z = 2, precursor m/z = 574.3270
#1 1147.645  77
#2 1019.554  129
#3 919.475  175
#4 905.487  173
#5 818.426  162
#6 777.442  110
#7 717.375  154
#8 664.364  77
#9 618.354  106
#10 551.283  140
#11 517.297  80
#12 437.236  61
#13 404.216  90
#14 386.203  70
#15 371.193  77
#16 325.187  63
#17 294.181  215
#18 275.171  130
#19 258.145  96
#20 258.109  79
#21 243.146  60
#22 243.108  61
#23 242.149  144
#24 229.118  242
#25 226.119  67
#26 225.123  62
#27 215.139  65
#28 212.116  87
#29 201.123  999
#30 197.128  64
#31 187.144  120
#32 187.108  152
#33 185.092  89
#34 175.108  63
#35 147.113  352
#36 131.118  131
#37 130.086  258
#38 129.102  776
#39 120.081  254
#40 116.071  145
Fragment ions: 120.08 [imm F], 129.10 [y1-H2O], 130.09 [y1-NH3], 147.11 [y1], 226.12 [b2-NH3], 243.15 [b2], 294.18 [y2], 371.19 [internal INE[Methyl]], 437.24 [y3], 551.28 [y4], 664.36 [y5], 777.44 [y6], 1019.55 [y8], 1147.65 [precursor]
Suggested sequence: KNQLINE[Methyl]FK
Reliability: highly likely
Alternative assignments: -
Mods: methylation on E7; Molecular formula: C52H86N14O15; Explained intensity: 41%; Bond coverage: 8 of 8; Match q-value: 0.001; Taxon: Bacillus subtilis

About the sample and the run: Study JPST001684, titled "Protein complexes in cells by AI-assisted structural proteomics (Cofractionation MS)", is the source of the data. Sample organism: Bacillus subtilis subsp. subtilis str. 168. Sample conditions: strain: 168. Enzyme: trypsin. Spectra from Q Exactive.